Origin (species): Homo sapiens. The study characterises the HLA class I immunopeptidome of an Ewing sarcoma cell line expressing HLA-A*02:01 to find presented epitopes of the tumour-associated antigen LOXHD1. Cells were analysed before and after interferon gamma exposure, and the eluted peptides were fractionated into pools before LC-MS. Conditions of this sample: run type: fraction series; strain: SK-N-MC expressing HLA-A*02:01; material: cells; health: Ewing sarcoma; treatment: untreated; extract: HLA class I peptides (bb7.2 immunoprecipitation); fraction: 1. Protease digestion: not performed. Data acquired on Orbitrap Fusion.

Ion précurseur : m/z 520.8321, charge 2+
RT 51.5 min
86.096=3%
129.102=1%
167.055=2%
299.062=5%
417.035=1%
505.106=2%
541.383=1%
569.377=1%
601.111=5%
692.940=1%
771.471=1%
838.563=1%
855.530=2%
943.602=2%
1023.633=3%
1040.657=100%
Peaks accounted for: 771.471 (y7), 569.377 (b5), 838.563 (b7 +IR), 541.383 (a5), 1040.657 (parent), 86.096 (imm. L/I)
Call: RLSLVIRSP
Confidence: high
Mods: none
Elemental formula: C46H85N15O12
Mass error: -0.5 ppm
Share of listed intensity explained: 81%
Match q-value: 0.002
Order not shown by the fragments: R1-L2, S3-V5, I6-R7, S8-P9